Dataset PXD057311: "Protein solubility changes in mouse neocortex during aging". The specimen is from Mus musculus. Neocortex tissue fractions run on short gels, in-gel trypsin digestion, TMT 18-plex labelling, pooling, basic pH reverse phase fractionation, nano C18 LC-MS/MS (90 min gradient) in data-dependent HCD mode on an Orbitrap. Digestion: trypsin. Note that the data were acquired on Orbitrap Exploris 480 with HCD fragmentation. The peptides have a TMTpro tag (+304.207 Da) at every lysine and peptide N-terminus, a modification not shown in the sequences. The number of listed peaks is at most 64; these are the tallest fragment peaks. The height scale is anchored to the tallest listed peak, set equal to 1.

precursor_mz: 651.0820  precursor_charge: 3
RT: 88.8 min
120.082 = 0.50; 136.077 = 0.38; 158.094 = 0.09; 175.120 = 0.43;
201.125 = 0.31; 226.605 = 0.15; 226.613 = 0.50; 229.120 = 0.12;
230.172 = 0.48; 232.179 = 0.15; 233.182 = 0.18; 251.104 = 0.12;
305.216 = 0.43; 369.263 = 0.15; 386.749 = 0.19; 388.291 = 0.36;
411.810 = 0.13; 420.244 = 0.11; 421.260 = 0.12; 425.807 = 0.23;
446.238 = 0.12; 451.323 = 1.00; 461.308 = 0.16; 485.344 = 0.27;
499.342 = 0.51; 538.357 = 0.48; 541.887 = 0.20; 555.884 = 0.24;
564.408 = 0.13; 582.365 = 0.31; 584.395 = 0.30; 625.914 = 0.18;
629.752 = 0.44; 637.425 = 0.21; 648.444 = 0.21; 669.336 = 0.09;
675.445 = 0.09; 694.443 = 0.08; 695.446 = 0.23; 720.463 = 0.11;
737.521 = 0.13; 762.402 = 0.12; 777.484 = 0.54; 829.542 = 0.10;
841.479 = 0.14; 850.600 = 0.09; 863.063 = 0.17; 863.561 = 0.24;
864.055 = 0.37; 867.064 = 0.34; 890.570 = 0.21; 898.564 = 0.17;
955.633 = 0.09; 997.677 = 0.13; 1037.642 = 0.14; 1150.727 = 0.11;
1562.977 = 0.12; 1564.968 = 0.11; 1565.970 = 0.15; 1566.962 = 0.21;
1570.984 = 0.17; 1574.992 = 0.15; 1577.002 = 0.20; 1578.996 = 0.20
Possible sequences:
1. KLFIGM(+15.99)VSK (confident)
PTMs: oxidation on M6; Formula: C72[13C]21H158N14[15N]6O21S; Theoretical neutral mass: 1950.2158 Da; Mass error: +4.3 ppm; Bonds covered: 8 of 8; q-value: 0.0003; Observed mass: 1950.224 Da; Order not fixed by the main ion series: none
Interpreted peaks:
120.082 = 0.50 Imm-F; 136.077 = 0.38 ?; 158.094 = 0.09 ?; 175.120 = 0.43 ?;
201.125 = 0.31 ?; 226.605 = 0.15 ?; 226.613 = 0.50 ?; 229.120 = 0.12 ?;
230.172 = 0.48 ?; 232.179 = 0.15 ?; 233.182 = 0.18 ?; 251.104 = 0.12 ?;
305.216 = 0.43 intact tag; 369.263 = 0.15 b1^2; 386.749 = 0.19 ?; 388.291 = 0.36 ?;
411.810 = 0.13 ?; 420.244 = 0.11 ?; 421.260 = 0.12 ?; 425.807 = 0.23 b2^2;
446.238 = 0.12 ?; 451.323 = 1.00 y1; 461.308 = 0.16 ?; 485.344 = 0.27 ?;
499.342 = 0.51 b3^2; 538.357 = 0.48 y2; 541.887 = 0.20 ?; 555.884 = 0.24 b4^2;
564.408 = 0.13 ?; 582.365 = 0.31 ?; 584.395 = 0.30 b5^2; 625.914 = 0.18 ?;
629.752 = 0.44 precursor-CH4SO^3; 637.425 = 0.21 y3; 648.444 = 0.21 ?; 669.336 = 0.09 ?;
675.445 = 0.09 ?; 694.443 = 0.08 ?; 695.446 = 0.23 ?; 720.463 = 0.11 y4-CH4SO;
737.521 = 0.13 b1; 762.402 = 0.12 ?; 777.484 = 0.54 y5-CH4SO; 829.542 = 0.10 ?;
841.479 = 0.14 y5; 850.600 = 0.09 b2; 863.063 = 0.17 ?; 863.561 = 0.24 ?;
864.055 = 0.37 ?; 867.064 = 0.34 ?; 890.570 = 0.21 y6-CH4SO; 898.564 = 0.17 ?;
955.633 = 0.09 ?; 997.677 = 0.13 b3; 1037.642 = 0.14 y7-CH4SO; 1150.727 = 0.11 y8-CH4SO;
1562.977 = 0.12 ?; 1564.968 = 0.11 ?; 1565.970 = 0.15 ?; 1566.962 = 0.21 ?;
1570.984 = 0.17 ?; 1574.992 = 0.15 ?; 1577.002 = 0.20 ?; 1578.996 = 0.20 ?